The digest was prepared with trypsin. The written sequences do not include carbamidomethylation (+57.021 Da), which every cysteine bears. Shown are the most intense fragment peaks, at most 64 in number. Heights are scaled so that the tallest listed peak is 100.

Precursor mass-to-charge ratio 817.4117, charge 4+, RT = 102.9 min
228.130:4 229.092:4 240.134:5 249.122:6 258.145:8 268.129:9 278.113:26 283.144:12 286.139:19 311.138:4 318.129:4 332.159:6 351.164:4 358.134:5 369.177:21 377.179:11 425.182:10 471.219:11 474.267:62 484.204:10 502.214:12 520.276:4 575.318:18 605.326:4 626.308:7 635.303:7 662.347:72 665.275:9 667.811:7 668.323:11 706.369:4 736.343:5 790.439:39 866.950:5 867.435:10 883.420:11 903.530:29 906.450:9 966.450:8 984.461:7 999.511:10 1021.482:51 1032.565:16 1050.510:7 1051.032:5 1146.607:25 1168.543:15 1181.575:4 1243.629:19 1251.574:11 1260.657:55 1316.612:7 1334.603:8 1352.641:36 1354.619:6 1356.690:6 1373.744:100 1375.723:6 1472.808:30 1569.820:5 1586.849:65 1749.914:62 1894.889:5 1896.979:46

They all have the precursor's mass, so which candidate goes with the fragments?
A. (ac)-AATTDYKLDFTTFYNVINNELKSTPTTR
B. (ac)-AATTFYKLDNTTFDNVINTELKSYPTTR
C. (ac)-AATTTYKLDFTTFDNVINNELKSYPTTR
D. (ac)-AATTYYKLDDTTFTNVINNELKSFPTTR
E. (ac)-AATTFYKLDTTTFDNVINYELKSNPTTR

A
Ion matches (b and y): 21 for A, 2 for B, 3 for C, 3 for D and 3 for E.

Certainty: 99%
Peak labels:
y12 1373.744
y6 662.347
y14 1586.849
y15 1749.914
y4 474.267
y11 1260.657
b9 1021.482
y16 1896.979
y7 790.439
b12-H2O 1352.641
y13 1472.808
y8 903.530
int YN 278.113
y10 1146.607
b4-H2O 369.177
y11-NH3 1243.629
b3 286.139
y5 575.318
y9 1032.565
b10 1168.543
int FY-CO 283.144
b5 502.214
int INNE 471.219
int YNV 377.179
b11-H2O 1251.574
y17 2+ 999.511
b5-H2O 484.204
int FYN 425.182
b6 665.275
b3-H2O 268.129
b8 906.450
a3 258.145
b11 2+ 635.303
int FT 249.122
y14-NH3 1569.820
int NNE 358.134
y15-NH3 2+ 866.950
int FY 311.138
int TTD 318.129
int DYKL 520.276
int NN 229.092